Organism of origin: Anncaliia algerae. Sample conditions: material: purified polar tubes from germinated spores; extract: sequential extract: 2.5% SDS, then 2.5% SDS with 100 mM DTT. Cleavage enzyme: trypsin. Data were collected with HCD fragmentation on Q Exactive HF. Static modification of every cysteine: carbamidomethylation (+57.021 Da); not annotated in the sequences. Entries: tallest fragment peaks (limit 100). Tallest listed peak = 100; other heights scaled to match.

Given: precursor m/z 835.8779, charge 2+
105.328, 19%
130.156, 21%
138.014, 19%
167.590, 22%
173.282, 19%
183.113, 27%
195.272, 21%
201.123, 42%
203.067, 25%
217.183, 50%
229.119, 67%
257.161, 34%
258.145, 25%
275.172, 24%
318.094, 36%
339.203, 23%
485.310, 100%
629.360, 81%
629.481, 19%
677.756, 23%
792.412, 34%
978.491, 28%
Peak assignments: y2 +QK at 275.17, y4 +PL at 485.31, y6 +GS at 629.36, y9 +DAY at 978.49, b2 +LD at 229.12, y2-H2O at 257.16, y2-NH3 at 258.15, a2 at 201.12, internal DS at 203.07, internal DSD at 318.09, internal PLQ at 339.20
Call: LDSDDFDAYGSPLQK
Confidence: probable
Not ruled out: none in contention
Mods: none
Chemical formula: C73H107N17O28
Explained intensity: 64%
Backbone bonds with an ion: 5 of 14
Organism: Anncaliia algerae
Measured neutral mass: 1669.741 Da
Stretches of unproven order: L1-D2, S3-F6, D7-Y9, G10-S11, P12-L13, Q14-K15